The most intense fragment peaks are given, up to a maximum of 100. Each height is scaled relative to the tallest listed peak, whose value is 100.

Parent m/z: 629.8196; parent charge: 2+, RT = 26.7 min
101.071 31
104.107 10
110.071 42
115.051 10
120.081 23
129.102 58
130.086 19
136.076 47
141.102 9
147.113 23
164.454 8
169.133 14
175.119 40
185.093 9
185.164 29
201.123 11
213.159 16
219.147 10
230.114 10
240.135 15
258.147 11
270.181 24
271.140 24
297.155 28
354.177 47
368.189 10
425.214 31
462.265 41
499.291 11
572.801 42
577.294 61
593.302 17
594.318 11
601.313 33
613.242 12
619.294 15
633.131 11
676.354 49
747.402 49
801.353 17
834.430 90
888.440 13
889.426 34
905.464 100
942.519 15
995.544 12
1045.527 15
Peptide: [-17.0265]-QK[+114.0429]ASAVDSSIR [0.90]
Mods: cyclisation to pyroglutamate on the N-terminus and a diglycine remnant of ubiquitin on K2
Molecular formula: C51H87N17O20
Observed mass: 1257.625 Da
Order not shown by the fragments: Q1-K2, A5-V6, S8-I10
Peak annotations: 101.071 imm. Q, 175.119 y1, 201.123 int SI, 230.114 int ASA, 354.177 b2, 425.214 b3, 462.265 y4, 577.294 y5, 747.402 y7, 834.430 y8, 888.440 y9-17, 905.464 y9

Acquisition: Sample from Arabidopsis thaliana. Experimental condition: material: seedling; treatment: dexamethasone (DEX); dose: 10 uM; time: 6 h; medium: Murashige and Skoog medium; extract: ubiquitin remnant (K-ε-GG) peptide immunoprecipitation. Digested with trypsin. The mass spectrometer used was Q Exactive Plus, with HCD as the fragmentation method.